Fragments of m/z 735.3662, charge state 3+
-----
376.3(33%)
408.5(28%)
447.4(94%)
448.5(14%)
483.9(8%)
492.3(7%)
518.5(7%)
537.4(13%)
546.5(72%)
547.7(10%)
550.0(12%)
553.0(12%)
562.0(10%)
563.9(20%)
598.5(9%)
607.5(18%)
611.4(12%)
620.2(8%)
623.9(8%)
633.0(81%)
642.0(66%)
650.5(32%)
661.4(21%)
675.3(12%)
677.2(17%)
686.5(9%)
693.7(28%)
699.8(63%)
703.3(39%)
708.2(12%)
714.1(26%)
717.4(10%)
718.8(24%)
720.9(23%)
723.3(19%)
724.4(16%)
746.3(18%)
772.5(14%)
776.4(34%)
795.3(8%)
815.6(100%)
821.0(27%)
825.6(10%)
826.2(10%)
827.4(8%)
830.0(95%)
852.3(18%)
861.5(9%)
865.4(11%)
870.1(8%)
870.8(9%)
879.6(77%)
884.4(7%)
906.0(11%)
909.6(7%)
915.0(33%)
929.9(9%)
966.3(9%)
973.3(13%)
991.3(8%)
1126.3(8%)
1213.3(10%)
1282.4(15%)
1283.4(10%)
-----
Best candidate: (+229.16)-GHIISDGGC(+57.02)SC(+57.02)P(+15.99)GDVAK(+229.16) (75%)
Fragment assignments:
y1: 376.3
y2: 447.4
y2 iso1: 448.5
b8(2+): 483.9
b3: 537.4
y3: 546.5
b9(2+): 563.9
b10-18(2+): 598.5
b10(2+): 607.5
b4: 650.5
y4: 661.4
y11(2+): 677.2
b13(2+): 772.5
b14-18(2+): 821.0
y14-18(2+): 825.6
b14(2+): 830.0
b15(2+): 879.6
b16-18(2+): 906.0
b7: 909.6
b16(2+): 915.0

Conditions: Sampled organism(s): Homo sapiens. The sample: run type: fraction series; material: hiPSC-derived pancreatic endocrine cells and adult pancreatic islets (mixed in TMT pool); extract: basic pH reversed-phase peptide fraction. Peptides were generated by digestion with trypsin. Instrument = Orbitrap Fusion; fragmentation = CID. Fragment tolerance: 0.5 m/z.